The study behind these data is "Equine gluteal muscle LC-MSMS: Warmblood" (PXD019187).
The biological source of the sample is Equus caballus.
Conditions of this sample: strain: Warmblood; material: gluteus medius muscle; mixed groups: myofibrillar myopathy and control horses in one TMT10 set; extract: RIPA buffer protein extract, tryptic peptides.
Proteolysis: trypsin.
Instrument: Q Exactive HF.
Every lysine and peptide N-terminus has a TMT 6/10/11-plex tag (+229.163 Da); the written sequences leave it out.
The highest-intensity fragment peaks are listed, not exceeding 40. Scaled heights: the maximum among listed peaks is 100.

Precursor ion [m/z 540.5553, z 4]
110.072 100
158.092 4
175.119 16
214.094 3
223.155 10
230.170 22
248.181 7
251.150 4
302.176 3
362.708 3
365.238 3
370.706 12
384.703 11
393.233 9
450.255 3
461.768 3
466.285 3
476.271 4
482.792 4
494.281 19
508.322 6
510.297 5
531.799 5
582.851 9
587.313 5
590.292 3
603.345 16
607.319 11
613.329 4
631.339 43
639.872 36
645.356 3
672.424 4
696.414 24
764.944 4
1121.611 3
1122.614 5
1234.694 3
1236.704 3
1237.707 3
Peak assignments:
175.12,y1 +R
607.32,y5
482.79,y6^2 +K
582.85,y8^2 +SI
639.87,y9^2 +N
696.41,y10^2 +I
764.94,y11^2 +H
510.30,y11^3
393.23,b1 +Y
494.28,b2 +T
631.34,b3 +H
384.70,b4^2 +H
158.09,y1-NH3
590.29,y5-NH3
476.27,b2-H2O
613.33,b3-H2O
365.24,a1
466.29,a2
603.35,a3
223.16,internal-HI-CO
251.15,internal-HI
672.42,internal-NSIK
110.07,imm. H
230.17,whole tag
Leading candidate: YTHHINSIKPSFTR [99%]
Mods: only the fixed ones
Calculated mass: 2158.2053 Da
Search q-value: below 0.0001
Order not shown by the fragments: S7-I8, P10-T13